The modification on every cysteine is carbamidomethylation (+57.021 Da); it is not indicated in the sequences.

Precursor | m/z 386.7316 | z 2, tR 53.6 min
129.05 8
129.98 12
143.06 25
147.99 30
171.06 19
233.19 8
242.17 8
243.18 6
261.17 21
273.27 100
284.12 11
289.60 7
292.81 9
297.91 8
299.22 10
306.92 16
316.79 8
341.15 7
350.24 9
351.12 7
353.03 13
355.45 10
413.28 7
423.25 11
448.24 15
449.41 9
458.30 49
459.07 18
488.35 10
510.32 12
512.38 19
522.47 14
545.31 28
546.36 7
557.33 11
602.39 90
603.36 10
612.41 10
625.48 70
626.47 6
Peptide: GLNKVLE
Match confidence: confident
Also possible: nothing close
PTMs: none; Elemental formula: C34H61N9O11; Mass error: -0.5 ppm; Source protein: Endoplasmic reticulum transmembrane helix translocase (cta4, O14072); Protein's organism: Schizosaccharomyces pombe; Order not shown by the fragments: G1-L2
Annotation: a2+ = 143.06 | y1+ = 147.99 | b2+ = 171.06 | y2+ = 261.17 | b4+ = 413.28 | y4+ = 488.35 | b5+ = 512.38 | y5+ = 602.39 | y5+ M+1 = 603.36 | b6+ = 625.48 | b6+ M+1 = 626.47

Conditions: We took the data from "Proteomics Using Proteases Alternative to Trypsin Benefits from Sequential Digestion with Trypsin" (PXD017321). The sample was prepared from Schizosaccharomyces pombe OY26. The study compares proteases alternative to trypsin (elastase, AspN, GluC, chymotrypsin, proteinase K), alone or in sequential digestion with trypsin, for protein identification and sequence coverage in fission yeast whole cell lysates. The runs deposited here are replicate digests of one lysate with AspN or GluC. Sample details: strain: oy26; material: whole cell lysate; extract: in-gel digest with GluC. The sample was digested using Glu-C. Instrument used: LTQ Orbitrap Elite. Fragmentation used: CID. Low-resolution MS/MS; allow 0.5 m/z on fragment masses.